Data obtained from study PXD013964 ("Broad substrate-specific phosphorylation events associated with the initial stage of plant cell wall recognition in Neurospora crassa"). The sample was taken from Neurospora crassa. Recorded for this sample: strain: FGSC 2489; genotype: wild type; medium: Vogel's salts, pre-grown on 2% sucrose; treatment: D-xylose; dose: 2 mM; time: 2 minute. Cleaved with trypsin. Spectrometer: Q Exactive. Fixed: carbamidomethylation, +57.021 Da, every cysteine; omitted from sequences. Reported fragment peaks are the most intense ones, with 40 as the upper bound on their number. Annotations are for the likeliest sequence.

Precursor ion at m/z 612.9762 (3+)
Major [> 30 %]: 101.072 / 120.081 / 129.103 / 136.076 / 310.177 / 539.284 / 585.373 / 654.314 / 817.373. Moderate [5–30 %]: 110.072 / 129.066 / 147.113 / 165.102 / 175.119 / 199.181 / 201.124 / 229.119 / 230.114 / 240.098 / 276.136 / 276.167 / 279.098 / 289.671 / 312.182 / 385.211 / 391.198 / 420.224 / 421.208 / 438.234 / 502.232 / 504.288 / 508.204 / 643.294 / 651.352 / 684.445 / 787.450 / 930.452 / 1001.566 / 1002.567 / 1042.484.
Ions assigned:
101.072  imm. Q
120.081  imm. F
129.103  y1-H2O
136.076  imm. Y
147.113  y1
201.124  int DI-CO
229.119  int DI
230.114  int TQ
276.136  int FQ
276.167  b2
279.098  int YD
310.177  y2
391.198  b3
420.224  y3-H2O
421.208  y3-NH3
438.234  y3
504.288  b4
508.204  int YDTQ
539.284  y4
651.352  b5
654.314  y5
817.373  y6
930.452  y7
Best match: FKDIFQQIYDTQYK
Probability correct: 99%
Modified residues: none | Precursor mass error: -1.4 ppm | Backbone bonds with an ion: 11 of 13 | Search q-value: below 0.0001 | Source protein: Isocitrate dehydrogenase [NADP] (tca-5, V5ILI1) | Location: 274-287 | Protein's organism: Neurospora crassa | Observed mass: 1835.907 Da | Order not shown by the fragments: F1-K2